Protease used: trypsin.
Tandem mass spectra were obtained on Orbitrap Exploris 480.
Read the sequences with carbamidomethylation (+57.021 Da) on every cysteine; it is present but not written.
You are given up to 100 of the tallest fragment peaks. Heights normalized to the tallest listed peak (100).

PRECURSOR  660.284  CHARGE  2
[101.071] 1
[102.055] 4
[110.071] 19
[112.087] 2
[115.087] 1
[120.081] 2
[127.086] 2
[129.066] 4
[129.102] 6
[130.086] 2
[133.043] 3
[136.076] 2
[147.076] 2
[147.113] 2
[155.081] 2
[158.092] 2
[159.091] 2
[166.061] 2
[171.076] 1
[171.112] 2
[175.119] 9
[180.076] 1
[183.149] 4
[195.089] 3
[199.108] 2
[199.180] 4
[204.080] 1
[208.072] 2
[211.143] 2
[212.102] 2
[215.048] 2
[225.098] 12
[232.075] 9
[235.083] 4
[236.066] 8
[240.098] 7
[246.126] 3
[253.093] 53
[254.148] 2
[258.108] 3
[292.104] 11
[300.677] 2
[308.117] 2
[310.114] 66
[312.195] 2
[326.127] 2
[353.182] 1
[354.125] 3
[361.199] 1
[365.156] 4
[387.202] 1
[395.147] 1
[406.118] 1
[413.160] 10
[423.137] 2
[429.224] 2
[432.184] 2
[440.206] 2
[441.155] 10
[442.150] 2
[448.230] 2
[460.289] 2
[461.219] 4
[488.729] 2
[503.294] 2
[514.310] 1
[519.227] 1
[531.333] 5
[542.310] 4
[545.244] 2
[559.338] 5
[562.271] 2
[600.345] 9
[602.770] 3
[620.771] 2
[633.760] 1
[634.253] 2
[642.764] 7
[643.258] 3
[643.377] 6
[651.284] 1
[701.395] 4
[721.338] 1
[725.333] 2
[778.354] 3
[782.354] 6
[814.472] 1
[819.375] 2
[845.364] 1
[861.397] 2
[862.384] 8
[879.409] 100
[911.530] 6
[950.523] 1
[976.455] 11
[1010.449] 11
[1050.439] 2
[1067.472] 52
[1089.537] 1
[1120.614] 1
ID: DHGMPGYNSWR
Probability correct: 0.99
Monoisotopic mass: 1318.5513 Da | Share of listed intensity explained: 68% | Cleavages seen: 10 of 10 | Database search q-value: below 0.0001 | Neutral mass: 1318.553 Da
Annotated peaks:
879.41,y7
310.11,b3
253.09,b2
1067.47,y9
110.07,immonium H
225.10,a2
1010.45,y8
292.10,b3-H2O
413.16,a4
441.16,b4
175.12,y1
862.38,y7-NH3
782.35,y6
235.08,b2-H2O
195.09,HG internal
602.77,y10^2+
136.08,immonium Y
326.13,HGM internal
440.21,y7^2+
158.09,y1-NH3
725.33,y5
1050.44,y9-NH3
432.18,PGYN internal
861.40,y7-H2O
155.08,PG internal
562.27,y4
448.23,y3
159.09,immonium W
545.24,y4-NH3
112.09,immonium R-NH3
127.09,PG-CO internal
361.20,y2
Likely co-fragmented peptide: ACIPTGPYPCGK, charge 2, m/z 660.81; its peaks: y1 147.11, b2 232.08, y4 461.22, y6 721.34, y7 778.35, y9 976.46, y10 1089.54